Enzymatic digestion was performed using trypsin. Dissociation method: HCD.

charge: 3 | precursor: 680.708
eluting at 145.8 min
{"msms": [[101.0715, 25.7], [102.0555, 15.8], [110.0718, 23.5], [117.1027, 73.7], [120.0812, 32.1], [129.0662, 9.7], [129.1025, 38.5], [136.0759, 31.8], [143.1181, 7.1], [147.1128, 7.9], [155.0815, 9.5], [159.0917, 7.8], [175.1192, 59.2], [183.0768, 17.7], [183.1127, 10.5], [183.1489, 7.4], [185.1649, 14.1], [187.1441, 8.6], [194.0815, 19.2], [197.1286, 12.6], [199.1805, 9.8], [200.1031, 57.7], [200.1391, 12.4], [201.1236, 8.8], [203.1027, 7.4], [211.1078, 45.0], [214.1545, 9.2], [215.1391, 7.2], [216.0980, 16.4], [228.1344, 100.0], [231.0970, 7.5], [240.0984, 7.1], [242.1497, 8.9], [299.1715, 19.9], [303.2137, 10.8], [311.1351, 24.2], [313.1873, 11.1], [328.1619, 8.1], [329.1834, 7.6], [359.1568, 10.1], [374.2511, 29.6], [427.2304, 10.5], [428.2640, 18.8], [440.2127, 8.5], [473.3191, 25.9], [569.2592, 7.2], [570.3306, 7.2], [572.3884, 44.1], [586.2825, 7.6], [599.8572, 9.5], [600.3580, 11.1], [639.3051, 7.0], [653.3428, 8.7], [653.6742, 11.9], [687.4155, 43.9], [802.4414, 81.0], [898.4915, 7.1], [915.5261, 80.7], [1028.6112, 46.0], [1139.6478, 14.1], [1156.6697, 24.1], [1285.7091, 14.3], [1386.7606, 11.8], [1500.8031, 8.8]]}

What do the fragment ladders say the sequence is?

Precursor m/z 680.708, charge 3+, neutral mass 2039.102 Da.

y series from the C-terminal end, starting value H2O + H+ (19.018):
y1 175.1192: +156.1014 = R
y2 303.2137: +128.0945 = K
y3 374.2511: +71.0374 = A
y4 473.3191: +99.0680 = V
y5 572.3884: +99.0693 = V
y6 687.4155: +115.0271 = D
y7 802.4414: +115.0259 = D
y8 915.5261: +113.0847 = L/I
y9 1028.6112: +113.0851 = L/I
y10 1156.6697: +128.0585 = Q
y11 1285.7091: +129.0394 = E
y12 1386.7606: +101.0515 = T
y13 1500.8031: +114.0425 = N
From the final y ion to the full peptide (MH+): 539.31 = a gap, not read here

b series, N-terminal end first, starting from the mass of a proton (1.007):
b2 228.1344: +227.1271 = possibly A + R, or L/I + N, or Q + V (order not shown)
b3 299.1715: +71.0371 = A
b4 427.2304: +128.0589 = Q

Given the precursor mass, the b ion at 427.2304 and the y ion at 1500.8031 break bonds that are 113.08 apart: L/I

Reading, N- to C-terminus: (227.1271 Da)AQLNTEQLLDDVVAKR (unresolved stretches are given as masses). Any L could be I.

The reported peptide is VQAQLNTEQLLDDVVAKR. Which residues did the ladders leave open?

- VQ: calculated 227.127, observed 227.1271
Calculated mass 2039.101 Da; observed 2039.102 Da.

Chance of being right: 99%
Identified fragments:
- 228.13: b2
- 802.44: y7
- 915.53: y8
- 175.12: y1
- 200.10: int. QA
- 1028.61: y9
- 211.11: b2-NH3
- 572.39: y5
- 687.42: y6
- 374.25: y3
- 473.32: y4
- 101.07: immonium Q
- 1156.67: y10
- 299.17: b3
- 216.10: int. NT
- 102.06: immonium E
- 1285.71: y11
- 1139.65: y10-NH3
- 200.14: a2
- 1386.76: y12
- 313.19: int. AQL
- 303.21: y2
- 427.23: b4
- 359.16: int. TEQ
- 214.15: int. QL-CO
- 242.15: int. QL
- 1500.80: y13
- 328.16: int. QAQ
- 329.18: int. LNT
- 231.10: int. TE
- 203.10: int. TE-CO
- 570.33: y10-NH3++
- 898.49: y8-NH3